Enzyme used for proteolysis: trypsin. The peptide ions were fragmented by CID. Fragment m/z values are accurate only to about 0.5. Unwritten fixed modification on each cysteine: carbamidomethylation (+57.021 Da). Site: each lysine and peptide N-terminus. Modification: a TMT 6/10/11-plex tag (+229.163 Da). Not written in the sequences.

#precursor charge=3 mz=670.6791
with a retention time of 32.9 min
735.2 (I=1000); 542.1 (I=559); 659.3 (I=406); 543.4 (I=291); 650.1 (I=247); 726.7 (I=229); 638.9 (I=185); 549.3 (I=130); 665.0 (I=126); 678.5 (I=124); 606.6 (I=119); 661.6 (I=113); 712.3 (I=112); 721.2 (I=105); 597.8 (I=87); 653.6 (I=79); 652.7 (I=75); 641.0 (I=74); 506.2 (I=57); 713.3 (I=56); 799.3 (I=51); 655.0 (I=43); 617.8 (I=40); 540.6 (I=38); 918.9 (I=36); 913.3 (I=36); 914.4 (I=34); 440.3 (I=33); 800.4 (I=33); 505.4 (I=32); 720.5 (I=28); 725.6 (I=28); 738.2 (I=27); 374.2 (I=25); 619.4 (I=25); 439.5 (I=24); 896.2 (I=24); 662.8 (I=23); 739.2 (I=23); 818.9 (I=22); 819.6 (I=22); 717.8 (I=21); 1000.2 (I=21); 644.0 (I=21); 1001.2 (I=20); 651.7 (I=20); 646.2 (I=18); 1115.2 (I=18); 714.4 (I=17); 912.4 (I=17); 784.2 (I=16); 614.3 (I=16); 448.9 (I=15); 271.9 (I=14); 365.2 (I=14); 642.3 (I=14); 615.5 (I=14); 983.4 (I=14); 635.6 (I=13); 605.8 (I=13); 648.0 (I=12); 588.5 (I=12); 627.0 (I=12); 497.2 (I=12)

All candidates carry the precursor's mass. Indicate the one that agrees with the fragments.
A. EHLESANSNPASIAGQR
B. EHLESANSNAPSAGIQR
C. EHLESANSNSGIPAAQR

Option: C; peptide: EHLESANSNSGIPAAQR. Count the b and y ions that match: 11 for A, 11 for B and 19 for C.

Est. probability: 0.99
Peak annotations: 374.2 is y3 | 542.1 is y5 | 712.3 is y7 | 799.3 is y8 | 913.3 is y9 | 1000.2 is y10 | 738.2 is b4 | 549.3 is b8^2 | 606.6 is b9^2 | 650.1 is b10^2 | 678.5 is b11^2 | 735.2 is b12^2 | 818.9 is b14^2 | 713.3 is y7 iso1 | 800.4 is y8 iso1